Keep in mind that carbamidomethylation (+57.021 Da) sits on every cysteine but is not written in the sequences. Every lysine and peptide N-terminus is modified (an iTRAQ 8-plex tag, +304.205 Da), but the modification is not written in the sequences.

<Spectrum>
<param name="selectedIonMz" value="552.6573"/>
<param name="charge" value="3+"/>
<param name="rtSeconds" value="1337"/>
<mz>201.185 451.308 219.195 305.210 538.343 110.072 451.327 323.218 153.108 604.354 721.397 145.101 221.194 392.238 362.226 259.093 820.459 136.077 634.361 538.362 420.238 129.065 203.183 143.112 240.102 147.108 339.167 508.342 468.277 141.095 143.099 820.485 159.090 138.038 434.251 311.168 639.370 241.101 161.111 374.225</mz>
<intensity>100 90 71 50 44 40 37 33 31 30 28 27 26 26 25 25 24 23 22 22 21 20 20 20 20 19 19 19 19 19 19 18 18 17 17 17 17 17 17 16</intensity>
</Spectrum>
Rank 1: SLESVLNASK
Est. probability: 90%
Close rivals: nothing close
Mods: only the fixed ones
Chemical formula: C58[13C]14H126N18[15N]2O23
Monoisotopic mass: 1654.9715 Da
Precursor mass error: -12.9 ppm
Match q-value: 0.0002
Stretches of unproven order: L2-E3, L6-A8
Assigned peaks:
| m/z | ion |
|---|---|
| 451.308 | y1 |
| 538.343 | y2 |
| 392.238 | b1 |
| 634.361 | b3 |
| 721.397 | b4 |
| 820.459 | b5 |
| 305.210 | intact tag |

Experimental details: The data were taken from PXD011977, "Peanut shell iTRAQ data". Sample: Arachis hypogaea. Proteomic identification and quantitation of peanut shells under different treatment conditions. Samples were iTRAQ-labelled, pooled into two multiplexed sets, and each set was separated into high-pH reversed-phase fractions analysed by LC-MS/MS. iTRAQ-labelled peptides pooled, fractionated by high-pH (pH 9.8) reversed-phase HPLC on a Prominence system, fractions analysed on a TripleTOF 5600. Sample conditions: run type: fraction series; material: shell; extract: high-pH reversed-phase peptide fraction; itraq channels: mixed treatment conditions. The digest was prepared with trypsin. Mass spectrometer used: TripleTOF 5600.